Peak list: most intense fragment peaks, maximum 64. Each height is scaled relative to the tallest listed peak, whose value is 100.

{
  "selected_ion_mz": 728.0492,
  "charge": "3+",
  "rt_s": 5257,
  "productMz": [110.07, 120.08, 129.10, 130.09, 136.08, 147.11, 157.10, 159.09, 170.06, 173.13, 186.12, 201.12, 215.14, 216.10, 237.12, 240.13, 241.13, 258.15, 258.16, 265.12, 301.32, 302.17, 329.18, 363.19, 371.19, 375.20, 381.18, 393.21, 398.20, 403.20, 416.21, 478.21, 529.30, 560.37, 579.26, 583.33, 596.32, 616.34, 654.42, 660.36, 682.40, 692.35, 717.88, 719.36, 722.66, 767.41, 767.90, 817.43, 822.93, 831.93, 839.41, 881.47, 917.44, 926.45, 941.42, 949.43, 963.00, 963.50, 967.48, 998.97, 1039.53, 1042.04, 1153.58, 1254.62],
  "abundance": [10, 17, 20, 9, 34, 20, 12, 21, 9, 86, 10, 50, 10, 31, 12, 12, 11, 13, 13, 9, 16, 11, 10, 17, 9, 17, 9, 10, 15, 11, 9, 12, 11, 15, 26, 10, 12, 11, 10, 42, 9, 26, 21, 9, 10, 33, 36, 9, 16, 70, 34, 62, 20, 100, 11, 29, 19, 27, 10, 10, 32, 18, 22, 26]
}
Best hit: VGTYVEVDMFGLPVDTRRK (0.99)
Calculated mass: 2181.1252 Da | Precursor error: +0.3 ppm | Intensity explained: 35% | Precursor neutral mass: 2181.126 Da
Identified fragments: 831.93 = y14^2 | 881.47 = y15^2 | 660.36 = y11^2 | 136.08 = immonium Y | 767.41 = y13^2 | 963.50 = y16^2 M+1 | 717.88 = y12^2 | 147.11 = y1 | 129.10 = a2 | 963.00 = y16^2 | 1042.04 = y18^2 | 120.08 = immonium F | 822.93 = y14-H2O^2 | 560.37 = y4 | 258.15 = b3 | 157.10 = b2 | 240.13 = b3-H2O | 403.20 = b4-H2O | 130.09 = y1-NH3
Likely co-fragmented peptide: SLTNLSFLTDSEK (2+), giving 201.12 = b2 | 302.17 = b3 | 363.19 = y3 | 416.21 = b4 | 478.21 = y4 | 529.30 = b5 | 579.26 = y5 | 692.35 = y6 | 839.41 = y7 | 926.45 = y8 | 1039.53 = y9 | 1153.58 = y10 | 1254.62 = y11

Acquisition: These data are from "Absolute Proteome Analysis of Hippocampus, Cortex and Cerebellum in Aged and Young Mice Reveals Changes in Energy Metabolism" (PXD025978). The sample was sourced from Mus musculus. Label-free total protein approach proteomics comparing young (1 month) and aged (22 month) mouse brains. Hippocampus, frontal cortex and cerebellum from five animals per age group were analysed to assess age-related changes in energy metabolism and neurotransmission proteins. Sample details: strain: C57BL/10J; extract: SDS lysate, MED FASP LysC and trypsin digest. The sample was digested using trypsin. These are HCD spectra acquired on Q Exactive HF.